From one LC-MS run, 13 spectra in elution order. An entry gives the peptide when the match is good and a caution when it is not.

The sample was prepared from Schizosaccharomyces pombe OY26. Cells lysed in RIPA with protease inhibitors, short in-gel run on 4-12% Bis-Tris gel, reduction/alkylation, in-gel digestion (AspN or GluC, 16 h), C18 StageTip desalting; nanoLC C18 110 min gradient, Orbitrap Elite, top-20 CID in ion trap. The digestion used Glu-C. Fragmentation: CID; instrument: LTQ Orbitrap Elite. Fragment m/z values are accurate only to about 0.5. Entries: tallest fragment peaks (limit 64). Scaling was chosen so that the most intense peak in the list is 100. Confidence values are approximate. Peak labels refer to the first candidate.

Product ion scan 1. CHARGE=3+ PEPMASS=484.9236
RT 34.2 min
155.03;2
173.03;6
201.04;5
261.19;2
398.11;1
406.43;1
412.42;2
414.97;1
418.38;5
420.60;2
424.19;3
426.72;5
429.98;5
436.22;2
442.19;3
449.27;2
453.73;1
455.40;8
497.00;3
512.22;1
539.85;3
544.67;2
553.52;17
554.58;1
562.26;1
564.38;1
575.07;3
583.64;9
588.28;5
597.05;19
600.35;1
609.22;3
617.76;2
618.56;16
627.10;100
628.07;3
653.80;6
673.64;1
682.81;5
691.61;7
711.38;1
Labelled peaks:
261.19: y2 +LE
711.38: y6
583.64: y10^2
627.10: y11^2 +S
691.61: y12^2 +E
201.04: b2 +AE
597.05: b11^2
Peptide call: AESGRIQAKNHLE
Assignment confidence: 99%
Competing matches: none
Modifications: none | Calculated monoisotopic mass: 1451.7481 Da | Protein match: Probable heat shock protein ssa2 (ssa2, O59855) | Species: Schizosaccharomyces pombe

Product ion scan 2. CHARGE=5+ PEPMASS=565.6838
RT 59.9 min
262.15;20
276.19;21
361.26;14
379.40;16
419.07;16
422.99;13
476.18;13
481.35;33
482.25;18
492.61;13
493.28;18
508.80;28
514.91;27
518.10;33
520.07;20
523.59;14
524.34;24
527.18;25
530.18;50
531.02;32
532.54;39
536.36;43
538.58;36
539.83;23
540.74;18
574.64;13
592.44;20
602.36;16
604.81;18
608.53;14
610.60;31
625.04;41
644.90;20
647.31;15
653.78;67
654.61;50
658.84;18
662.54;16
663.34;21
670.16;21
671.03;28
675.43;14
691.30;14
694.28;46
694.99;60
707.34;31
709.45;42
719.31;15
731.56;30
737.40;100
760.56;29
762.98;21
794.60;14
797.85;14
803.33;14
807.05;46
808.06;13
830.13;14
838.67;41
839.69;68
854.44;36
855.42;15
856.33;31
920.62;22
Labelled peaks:
524.34: y4
854.44: y7 +SSR
719.31: y12^2
762.98: y13^2 +S
737.40: y19^3
920.62: b16^2
663.34: y5-NH3
855.42: y7 M+1
Peptide call: RIM[Oxidation]KAQALRDTSMSAYMSSRKTFE
Assignment confidence: 80%
Competing matches: RIMKAQALRDTSM[Oxidation]SAYMSSRKTFE, 5%
Protein match: Heat shock protein 90 homolog (swo1, P41887) | Species: Schizosaccharomyces pombe

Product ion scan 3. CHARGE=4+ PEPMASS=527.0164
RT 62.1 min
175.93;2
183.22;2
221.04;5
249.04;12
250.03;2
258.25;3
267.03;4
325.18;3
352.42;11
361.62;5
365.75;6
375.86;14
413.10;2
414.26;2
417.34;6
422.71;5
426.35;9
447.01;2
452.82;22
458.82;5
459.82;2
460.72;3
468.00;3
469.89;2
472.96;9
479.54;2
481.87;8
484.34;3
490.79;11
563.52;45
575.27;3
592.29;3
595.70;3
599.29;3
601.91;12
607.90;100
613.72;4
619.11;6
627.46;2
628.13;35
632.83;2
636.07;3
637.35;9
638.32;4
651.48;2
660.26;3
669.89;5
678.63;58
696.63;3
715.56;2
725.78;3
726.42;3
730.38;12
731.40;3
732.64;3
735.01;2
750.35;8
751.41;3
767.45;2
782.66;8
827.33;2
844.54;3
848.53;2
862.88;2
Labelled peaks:
730.38: y6
352.42: y9^3 +PLN
563.52: y10^2 +A
628.13: y11^2 +E
678.63: y12^2 +T
452.82: y12^3
735.01: y13^2 +L
267.03: b2 +EH
637.35: b5 +PC[Carbamidomethyl]L
750.35: b6 +L
375.86: b6^2
426.35: b7^2 +T
490.79: b8^2 +E
782.66: y14-H2O^2
607.90: y16-H2O^3
249.04: b2-H2O
481.87: b8-H2O^2
638.32: b5 M+1
731.40: y6 M+1
751.41: b6 M+1
Peptide call: EHPC[Carbamidomethyl]LLTEAPLNPKSNRE
Assignment confidence: 99%
Competing matches: none
Modifications: carbamidomethylation on C4 | Calculated monoisotopic mass: 2104.0371 Da | Protein match: Actin (act1, P10989) | Species: Schizosaccharomyces pombe

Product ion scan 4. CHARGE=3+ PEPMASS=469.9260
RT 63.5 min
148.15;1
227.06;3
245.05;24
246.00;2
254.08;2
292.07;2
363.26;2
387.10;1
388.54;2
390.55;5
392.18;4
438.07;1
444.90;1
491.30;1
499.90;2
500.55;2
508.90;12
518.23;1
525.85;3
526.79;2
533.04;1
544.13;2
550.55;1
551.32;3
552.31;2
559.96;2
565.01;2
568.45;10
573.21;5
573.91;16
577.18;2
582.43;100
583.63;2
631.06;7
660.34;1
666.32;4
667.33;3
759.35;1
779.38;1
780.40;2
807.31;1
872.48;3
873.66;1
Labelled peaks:
245.05: y2 +PE
392.18: y3 +F
363.26: b8^2
508.90: b10^2 +YQ
582.43: b11^2 +F
631.06: b12^2 +P
227.06: y2-H2O
666.32: y5-NH3
Peptide call: KAGGKAVIYQFPE
Assignment confidence: 90%
Competing matches: none
Modifications: none | Calculated monoisotopic mass: 1406.7558 Da | Protein match: P25 protein (obr1, P30821) | Species: Schizosaccharomyces pombe

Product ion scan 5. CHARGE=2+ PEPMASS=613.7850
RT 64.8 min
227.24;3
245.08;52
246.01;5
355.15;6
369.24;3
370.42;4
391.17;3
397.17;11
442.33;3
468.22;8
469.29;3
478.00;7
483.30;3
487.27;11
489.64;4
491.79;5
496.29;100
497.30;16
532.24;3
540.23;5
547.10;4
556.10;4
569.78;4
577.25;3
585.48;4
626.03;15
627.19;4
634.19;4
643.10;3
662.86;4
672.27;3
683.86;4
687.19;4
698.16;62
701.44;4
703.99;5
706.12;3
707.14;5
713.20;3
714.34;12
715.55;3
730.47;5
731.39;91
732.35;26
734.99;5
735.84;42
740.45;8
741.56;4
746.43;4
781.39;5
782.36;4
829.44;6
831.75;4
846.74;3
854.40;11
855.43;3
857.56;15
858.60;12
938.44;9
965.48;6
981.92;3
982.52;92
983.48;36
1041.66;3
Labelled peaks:
245.08: y2 +PE
487.27: y4 +NQ
731.39: y6 +PF
397.17: b4
496.29: b5 +V
740.45: b7 +PF
854.40: b8 +N
982.52: b9 +Q
227.24: y2-H2O
714.34: y6-NH3
965.48: b9-NH3
369.24: a4
468.22: a5
497.30: b5 M+1
732.35: y6 M+1
741.56: b7 M+1
855.43: b8 M+1
983.48: b9 M+1
Peptide call: AGHMVPFNQPE
Assignment confidence: 99%
Competing matches: none
Modifications: none | Calculated monoisotopic mass: 1225.5550 Da | Protein match: Carboxypeptidase Y (cpy1, O13849) | Species: Schizosaccharomyces pombe

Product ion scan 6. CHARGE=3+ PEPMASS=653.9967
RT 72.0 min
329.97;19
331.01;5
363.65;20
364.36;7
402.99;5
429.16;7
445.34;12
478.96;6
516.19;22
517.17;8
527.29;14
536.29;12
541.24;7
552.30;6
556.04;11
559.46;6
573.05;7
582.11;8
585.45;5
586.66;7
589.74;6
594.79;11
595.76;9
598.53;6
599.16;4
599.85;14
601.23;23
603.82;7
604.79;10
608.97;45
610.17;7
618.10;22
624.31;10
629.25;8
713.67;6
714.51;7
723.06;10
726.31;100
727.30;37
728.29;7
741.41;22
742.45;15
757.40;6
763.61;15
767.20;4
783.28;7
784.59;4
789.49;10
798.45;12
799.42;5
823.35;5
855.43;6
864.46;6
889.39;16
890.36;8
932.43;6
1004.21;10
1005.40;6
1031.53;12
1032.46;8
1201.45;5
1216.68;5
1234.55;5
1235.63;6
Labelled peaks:
429.16: y4
516.19: y5 +S
629.25: y6 +I
726.31: y7 +P
363.65: y7^2
889.39: y8 +Y
445.34: y8^2
541.24: b5
741.41: b7 +TV
798.45: b8 +G
855.43: b9 +G
478.96: b10^2 +T
536.29: b11^2 +D
1234.55: b12 +Y
618.10: b12^2
723.06: b14^2 +PI
1201.45: y12-H2O
601.23: y12-H2O^2
624.31: b6-H2O
527.29: b11-H2O^2
1216.68: b12-H2O
608.97: b12-H2O^2
757.40: b15-H2O^2
517.17: y5 M+1
727.30: y7 M+1
799.42: b8 M+1
890.36: y8 M+1
Peptide call: IRTGLTVGGTDYPISSGHE
Assignment confidence: 99%
Competing matches: none
Modifications: none | Calculated monoisotopic mass: 1958.9698 Da | Protein match: Pyruvate kinase (pyk1, Q10208) | Species: Schizosaccharomyces pombe

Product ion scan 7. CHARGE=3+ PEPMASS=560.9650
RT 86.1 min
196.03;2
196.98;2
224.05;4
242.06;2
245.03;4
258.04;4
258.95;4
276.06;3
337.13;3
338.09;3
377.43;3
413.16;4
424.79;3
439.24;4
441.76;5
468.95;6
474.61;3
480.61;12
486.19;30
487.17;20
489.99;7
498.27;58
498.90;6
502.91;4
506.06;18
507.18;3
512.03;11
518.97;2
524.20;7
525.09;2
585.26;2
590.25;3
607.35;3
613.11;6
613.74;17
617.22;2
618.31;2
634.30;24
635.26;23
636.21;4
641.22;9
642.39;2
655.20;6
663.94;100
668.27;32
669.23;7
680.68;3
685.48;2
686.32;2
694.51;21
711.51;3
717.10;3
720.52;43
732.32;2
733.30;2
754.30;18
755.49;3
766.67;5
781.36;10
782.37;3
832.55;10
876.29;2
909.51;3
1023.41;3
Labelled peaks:
276.06: y2 +QE
413.16: y3 +H
641.22: y5 +VE
754.30: y6 +L
441.76: y7^2 +K
498.27: y8^2 +L
613.74: y10^2 +DD
663.94: y11^2 +T
720.52: y12^2 +I
480.61: y12^3
242.06: b2 +QL
524.20: y4-H2O
439.24: b4-NH3
668.27: b6-H2O
781.36: b7-H2O
694.51: b12-H2O^2
512.03: b9-H2O^2 or b13^3
525.09: y4-H2O M+1
642.39: y5 M+1
755.49: y6 M+1
782.37: b7-H2O M+1
Peptide call: QLITDDLKLVEHQE
Assignment confidence: 99%
Competing matches: none
Modifications: none | Calculated monoisotopic mass: 1679.8730 Da | Protein match: Putative proline--tRNA ligase C19C7.06 (prs1, O60155) | Species: Schizosaccharomyces pombe

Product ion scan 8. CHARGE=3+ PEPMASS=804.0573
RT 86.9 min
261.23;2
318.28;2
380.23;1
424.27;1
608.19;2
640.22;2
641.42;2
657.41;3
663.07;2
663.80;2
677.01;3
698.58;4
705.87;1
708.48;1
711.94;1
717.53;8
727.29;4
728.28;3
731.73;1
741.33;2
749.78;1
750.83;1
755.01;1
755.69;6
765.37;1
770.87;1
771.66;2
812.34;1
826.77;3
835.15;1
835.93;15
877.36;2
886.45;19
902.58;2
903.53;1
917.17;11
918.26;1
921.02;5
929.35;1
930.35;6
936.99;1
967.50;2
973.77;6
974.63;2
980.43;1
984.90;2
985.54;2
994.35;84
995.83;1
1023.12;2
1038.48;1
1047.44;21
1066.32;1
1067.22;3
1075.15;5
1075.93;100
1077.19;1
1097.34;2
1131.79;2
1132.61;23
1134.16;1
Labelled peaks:
261.23: y2 +LE
1047.44: y18^2
994.35: b18^2
1075.93: b19^2 +Y
Peptide call: AFVPPKFDQPERDAATSEYLE
Assignment confidence: 90%
Competing matches: none
Modifications: none | Calculated monoisotopic mass: 2409.1489 Da | Protein match: Sulfite reductase [NADPH] subunit beta (sir1, Q1K9C2) | Species: Schizosaccharomyces pombe

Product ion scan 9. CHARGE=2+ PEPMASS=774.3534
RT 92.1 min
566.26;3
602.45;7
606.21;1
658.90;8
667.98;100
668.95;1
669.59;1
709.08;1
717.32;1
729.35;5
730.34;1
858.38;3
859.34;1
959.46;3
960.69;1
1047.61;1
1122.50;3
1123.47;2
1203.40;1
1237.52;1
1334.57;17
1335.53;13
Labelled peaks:
566.26: y4
729.35: y5 +Y
858.38: y6 +E
959.46: y7 +T
1122.50: y8 +Y
1334.57: y10 +PD
667.98: y10^2
658.90: y10-H2O^2
730.34: y5 M+1
859.34: y6 M+1
1123.47: y8 M+1
1335.53: y10 M+1
Peptide call: NVPDYTEYYDRL
Assignment confidence: 99%
Competing matches: none
Modifications: none | Calculated monoisotopic mass: 1546.6940 Da | Protein match: Elongation factor 2 (eft201, O14460) | Species: Schizosaccharomyces pombe

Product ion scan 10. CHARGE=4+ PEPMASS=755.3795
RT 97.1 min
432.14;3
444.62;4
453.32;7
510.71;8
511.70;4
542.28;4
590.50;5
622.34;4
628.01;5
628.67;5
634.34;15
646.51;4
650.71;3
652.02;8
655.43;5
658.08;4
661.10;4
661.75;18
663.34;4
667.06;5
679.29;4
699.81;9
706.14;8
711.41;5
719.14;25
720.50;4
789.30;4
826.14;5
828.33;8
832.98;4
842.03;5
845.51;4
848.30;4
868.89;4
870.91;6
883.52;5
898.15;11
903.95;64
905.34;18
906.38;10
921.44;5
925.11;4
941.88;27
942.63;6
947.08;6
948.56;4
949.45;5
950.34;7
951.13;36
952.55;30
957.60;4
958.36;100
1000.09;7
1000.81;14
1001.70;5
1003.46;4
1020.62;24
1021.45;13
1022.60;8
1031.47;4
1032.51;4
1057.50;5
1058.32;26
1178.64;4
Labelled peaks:
905.34: y7
1020.62: y8 +D
432.14: b4
845.51: b8
1031.47: b10 +DA
1178.64: b11 +F
634.34: b18^3
1000.09: b19^2 +V
1057.50: b20^2 +D
903.95: b25^3
828.33: b8-NH3
941.88: b18-H2O^2 or b18-NH3^2
906.38: y7 M+1
1021.45: y8 M+1
Peptide call: FANVLTKADAFFSKSGNTVDPLRNNYE
Assignment confidence: 90%
Competing matches: none
Modifications: none | Calculated monoisotopic mass: 3017.4883 Da | Protein match: V-type proton ATPase subunit a (vph1, O13742) | Species: Schizosaccharomyces pombe

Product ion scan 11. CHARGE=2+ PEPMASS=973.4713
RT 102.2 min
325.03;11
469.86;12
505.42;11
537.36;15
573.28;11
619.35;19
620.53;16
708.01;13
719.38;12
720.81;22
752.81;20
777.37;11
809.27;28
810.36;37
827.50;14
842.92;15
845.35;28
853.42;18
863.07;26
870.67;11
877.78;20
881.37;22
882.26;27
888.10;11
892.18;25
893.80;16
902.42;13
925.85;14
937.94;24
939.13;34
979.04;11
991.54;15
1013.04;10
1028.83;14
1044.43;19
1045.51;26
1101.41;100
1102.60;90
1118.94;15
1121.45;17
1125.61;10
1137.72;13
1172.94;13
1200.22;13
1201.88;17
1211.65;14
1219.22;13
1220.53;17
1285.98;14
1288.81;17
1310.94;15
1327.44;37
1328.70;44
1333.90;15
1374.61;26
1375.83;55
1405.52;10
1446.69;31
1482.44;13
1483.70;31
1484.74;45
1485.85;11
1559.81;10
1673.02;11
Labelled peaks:
619.35: y6
1044.43: y11
1101.41: y12 +G
1374.61: y15 +SSV
845.35: b9
902.42: b10 +G
1327.44: b15
1483.70: b17 +GV
Peptide call: GSENLASSVGGPTAVGVSLDE
Assignment confidence: 90%
Competing matches: none
Modifications: none | Calculated monoisotopic mass: 1944.9276 Da | Protein match: Vesicle-associated membrane protein-associated protein scs2 (scs2, O60119) | Species: Schizosaccharomyces pombe

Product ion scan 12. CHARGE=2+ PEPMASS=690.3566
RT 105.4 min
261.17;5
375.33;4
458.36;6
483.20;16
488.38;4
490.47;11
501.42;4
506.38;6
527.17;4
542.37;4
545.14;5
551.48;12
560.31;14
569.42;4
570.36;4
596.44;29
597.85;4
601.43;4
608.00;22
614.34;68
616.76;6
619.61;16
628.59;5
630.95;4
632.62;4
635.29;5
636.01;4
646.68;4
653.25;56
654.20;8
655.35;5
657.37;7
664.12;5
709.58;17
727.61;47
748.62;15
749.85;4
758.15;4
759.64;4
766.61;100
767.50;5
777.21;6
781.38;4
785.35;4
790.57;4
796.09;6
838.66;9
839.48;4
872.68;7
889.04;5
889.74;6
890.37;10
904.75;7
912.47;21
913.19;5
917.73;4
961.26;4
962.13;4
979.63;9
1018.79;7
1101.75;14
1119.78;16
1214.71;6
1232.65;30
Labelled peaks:
261.17: y2 +LE
490.47: y4 +QT
653.25: y5 +Y
766.61: y6 +I
458.36: b5
614.34: b7 +GV
727.61: b8 +I
1018.79: b10 +YQ
1119.78: b11 +T
1232.65: b12 +L
748.62: y6-H2O
904.75: y8-H2O
596.44: b7-H2O
709.58: b8-H2O
872.68: b9-H2O
1101.75: b11-H2O
1214.71: b12-H2O
654.20: y5 M+1
767.50: y6 M+1
Peptide call: AISADGVIYQTLE
Assignment confidence: 99%
Competing matches: none
Modifications: none | Calculated monoisotopic mass: 1378.6980 Da | Protein match: Amidophosphoribosyltransferase (ade4, P41390) | Species: Schizosaccharomyces pombe

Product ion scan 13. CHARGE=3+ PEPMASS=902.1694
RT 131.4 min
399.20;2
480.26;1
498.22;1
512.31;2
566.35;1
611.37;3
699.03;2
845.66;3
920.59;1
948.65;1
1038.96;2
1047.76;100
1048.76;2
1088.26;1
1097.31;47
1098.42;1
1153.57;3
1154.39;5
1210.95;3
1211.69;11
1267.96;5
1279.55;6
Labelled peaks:
1047.76: y19^2
1097.31: y20^2 +V
1153.57: y21^2 +I
1210.95: y22^2 +D
1267.96: y23^2 +L
845.66: y23^3
399.20: b4
512.31: b5 +I
611.37: b6 +V
1279.55: b24^2
Peptide call: GILDIVPTGVITGDNVLKLFTYARE
Assignment confidence: 90%
Competing matches: none
Modifications: none | Calculated monoisotopic mass: 2703.4847 Da | Protein match: Fructose-bisphosphate aldolase (fba1, P36580) | Species: Schizosaccharomyces pombe